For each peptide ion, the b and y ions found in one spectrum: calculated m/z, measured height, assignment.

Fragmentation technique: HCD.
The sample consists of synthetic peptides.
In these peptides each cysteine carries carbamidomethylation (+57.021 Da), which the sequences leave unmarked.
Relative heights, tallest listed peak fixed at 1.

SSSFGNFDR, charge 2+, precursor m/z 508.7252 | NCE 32
175.0713  0.25 <b2+>
175.1190  0.24 <y1+>
262.1034  0.03 <b3+>
276.1323  0.01 <y4++>
290.1459  0.06 <y2+>
378.1772  0.06 <y6++>
409.1718  0.01 <b4+>
421.6932  0.01 <y7++>
437.2143  0.10 <y3+>
465.2092  0.01 <y8++>
551.2573  0.22 <y4+>
608.2787  1.00 <y5+>
755.3471  0.40 <y6+>
842.3792  0.44 <y7+>
929.4112  0.03 <y8+>

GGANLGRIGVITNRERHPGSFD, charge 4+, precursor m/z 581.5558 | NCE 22
115.0502  0.04 <b2+>
134.0448  0.32 <y1+>
186.0873  0.15 <b3+>
300.1302  0.08 <b4+>
313.6721  0.03 <b7++>
398.7249  0.06 <b9++>
413.2143  0.10 <b5+>
476.9041  0.05 <y12+++>
522.2195  0.06 <y5+>
601.3346  0.13 <b17+++>
618.6625  0.06 <y16+++>
637.6696  1.00 <y17+++>
658.3105  0.08 <y11++>
675.3643  0.54 <y18+++>
681.7034  0.07 <b20+++>
713.3787  0.71 <y19+++>
714.8525  0.10 <y12++>
730.7261  0.17 <b21+++>
737.0577  0.32 <y20+++>
764.3868  0.05 <y13++>
792.8975  0.12 <y14++>

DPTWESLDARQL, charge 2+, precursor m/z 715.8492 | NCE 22
132.1019  0.04 <y1+>
213.0870  0.09 <b2+>
260.1605  0.11 <y2+>
314.1347  0.34 <b3+>
416.2616  0.14 <y3+>
487.2987  0.25 <y4+>
500.2140  0.19 <b4+>
559.2855  0.07 <y9++>
586.2725  0.04 <b10++>
602.3256  0.33 <y5+>
609.8093  0.19 <y10++>
629.2566  0.41 <b5+>
650.3018  0.43 <b11++>
658.3357  0.13 <y11++>
715.4097  0.87 <y6+>
802.4418  0.71 <y7+>
829.3727  0.09 <b7+>
931.4843  1.00 <y8+>
944.3996  0.13 <b8+>
1015.4367  0.05 <b9+>
1117.5636  0.46 <y9+>
1171.5378  0.16 <b10+>
1218.6113  0.14 <y10+>

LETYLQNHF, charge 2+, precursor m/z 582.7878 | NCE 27
166.0863  0.02 <y1+>
243.1339  0.65 <b2+>
303.1452  0.10 <y2+>
329.6690  0.01 <y5++>
344.1816  0.16 <b3+>
411.2007  0.03 <y6++>
417.1881  0.13 <y3+>
461.7245  0.07 <y7++>
500.2484  0.02 <b8++>
507.2449  0.03 <b4+>
526.2458  0.01 <y8++>
545.2466  0.21 <y4+>
620.3290  0.02 <b5+>
658.3307  0.44 <y5+>
821.3940  0.32 <y6+>
922.4418  1.00 <y7+>
999.4894  0.01 <b8+>
1051.4844  0.15 <y8+>